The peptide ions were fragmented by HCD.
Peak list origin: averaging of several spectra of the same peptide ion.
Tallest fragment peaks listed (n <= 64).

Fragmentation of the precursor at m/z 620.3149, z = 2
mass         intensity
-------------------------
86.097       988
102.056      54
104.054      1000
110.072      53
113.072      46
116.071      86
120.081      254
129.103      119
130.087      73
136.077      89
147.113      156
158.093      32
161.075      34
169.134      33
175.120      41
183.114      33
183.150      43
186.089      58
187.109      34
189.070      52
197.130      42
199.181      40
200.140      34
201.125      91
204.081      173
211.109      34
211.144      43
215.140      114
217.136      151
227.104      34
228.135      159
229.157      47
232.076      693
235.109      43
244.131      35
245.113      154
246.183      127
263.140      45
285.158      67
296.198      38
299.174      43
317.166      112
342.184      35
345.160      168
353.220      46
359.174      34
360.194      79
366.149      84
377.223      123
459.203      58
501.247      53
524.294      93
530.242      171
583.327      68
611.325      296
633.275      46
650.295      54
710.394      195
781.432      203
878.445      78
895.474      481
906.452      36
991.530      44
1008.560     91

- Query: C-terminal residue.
  It is lysine (K).

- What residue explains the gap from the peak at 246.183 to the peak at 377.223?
  For a gap of 131.040, the match is methionine (M), with residue mass 131.040.

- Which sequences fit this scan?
  GM(+43.01)INAVSFMVK
Confidence in the match: very high

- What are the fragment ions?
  [(147.11, "y1"), (246.18, "y2"), (377.22, "y3"), (524.29, "y4"), (611.33, "y5"), (710.39, "y6"), (781.43, "y7"), (895.47, "y8"), (1008.56, "y9"), (232.08, "b2"), (345.16, "b3"), (459.20, "b4"), (530.24, "b5"), (129.10, "y1-H2O"), (130.09, "y1-NH3"), (229.16, "y2-NH3"), (360.19, "y3-NH3"), (878.45, "y8-NH3"), (991.53, "y9-NH3"), (204.08, "a2"), (317.17, "a3"), (158.09, "internal NA-CO"), (186.09, "internal NA"), (187.11, "internal VS"), (200.14, "internal IN-CO"), (228.14, "internal IN"), (235.11, "internal SF"), (285.16, "internal NAV"), (299.17, "internal INA"), (366.15, "internal SFM"), (86.10, "immonium L/I"), (104.05, "immonium M"), (120.08, "immonium F")]

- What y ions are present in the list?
  y1, y2, y3, y4, y5, y6, y7, y8 and y9.

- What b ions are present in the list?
  b2, b3, b4 and b5.

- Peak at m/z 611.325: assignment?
  At m/z 611.325 the ion is y5, which denotes the last 5 residues (SFMVK), charge 1+.

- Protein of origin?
  Large ribosomal subunit protein uL30 (rpmD, P0AG51), residues 46 to 56.